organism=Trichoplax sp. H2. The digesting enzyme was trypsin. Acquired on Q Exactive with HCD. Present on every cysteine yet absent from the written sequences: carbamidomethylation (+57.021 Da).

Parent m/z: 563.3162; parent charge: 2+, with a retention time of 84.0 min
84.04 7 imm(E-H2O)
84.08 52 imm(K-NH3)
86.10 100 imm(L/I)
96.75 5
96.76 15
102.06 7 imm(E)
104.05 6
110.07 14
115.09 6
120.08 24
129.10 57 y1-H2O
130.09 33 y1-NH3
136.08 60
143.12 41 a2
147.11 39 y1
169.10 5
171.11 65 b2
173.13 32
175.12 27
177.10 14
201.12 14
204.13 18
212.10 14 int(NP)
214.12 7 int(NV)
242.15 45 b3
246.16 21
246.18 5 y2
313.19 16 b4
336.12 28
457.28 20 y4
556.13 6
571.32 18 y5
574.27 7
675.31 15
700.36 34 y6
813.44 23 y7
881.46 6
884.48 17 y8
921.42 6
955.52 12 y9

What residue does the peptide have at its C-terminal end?
Lysine, K.

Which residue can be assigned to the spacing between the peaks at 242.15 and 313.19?
The residue mass of alanine (A) is 71.04, which matches the gap of 71.04.

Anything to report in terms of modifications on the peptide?
No, none.

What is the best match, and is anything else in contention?
VAAAIENPNVK
Reliability: 99%

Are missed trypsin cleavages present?
Zero missed sites.

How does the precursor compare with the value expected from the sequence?
A theoretical m/z of 563.3168 puts the error at -1.0 ppm.